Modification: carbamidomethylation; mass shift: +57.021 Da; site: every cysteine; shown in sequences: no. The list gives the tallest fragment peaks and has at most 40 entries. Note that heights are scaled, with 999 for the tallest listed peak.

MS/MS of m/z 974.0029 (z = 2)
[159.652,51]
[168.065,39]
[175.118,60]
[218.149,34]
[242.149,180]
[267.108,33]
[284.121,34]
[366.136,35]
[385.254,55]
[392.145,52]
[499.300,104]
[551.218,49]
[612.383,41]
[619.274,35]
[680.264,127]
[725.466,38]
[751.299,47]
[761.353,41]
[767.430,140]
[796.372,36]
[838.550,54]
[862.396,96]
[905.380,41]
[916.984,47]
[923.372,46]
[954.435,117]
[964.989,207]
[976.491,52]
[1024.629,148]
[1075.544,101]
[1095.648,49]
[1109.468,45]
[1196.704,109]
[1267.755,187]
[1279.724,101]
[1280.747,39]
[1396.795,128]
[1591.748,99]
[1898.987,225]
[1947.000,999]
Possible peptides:
- GGPSDHEATAWILINPLR 90%
Backbone bonds with an ion: 12 of 17
Taxon: Homo sapiens
Measured neutral mass: 1945.991 Da
Residues whose order the peaks leave open: P3-D5, T9-A10, P16-L17
Peak identities: 175.118 is y1, 385.254 is y3, 499.300 is y4, 612.383 is y5, 725.466 is y6, 838.550 is y7, 1024.629 is y8, 1196.704 is y10, 1267.755 is y11, 1396.795 is y12, 767.430 is y13^2, 916.984 is y16^2, 551.218 is b6, 680.264 is b7, 751.299 is b8, 923.372 is b10, 1109.468 is b11, 905.380 is b10-H2O, 964.989 is p-H2O^2, 1947.000 is p, 267.108 is int. HE

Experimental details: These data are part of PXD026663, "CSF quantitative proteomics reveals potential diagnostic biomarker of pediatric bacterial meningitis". Derived from Homo sapiens. Recorded for this sample: material: cerebrospinal fluid. Protease: trypsin. Instrument | Q Exactive. Fragment m/z values are singly charged equivalents where a charge could be assigned, and as recorded otherwise.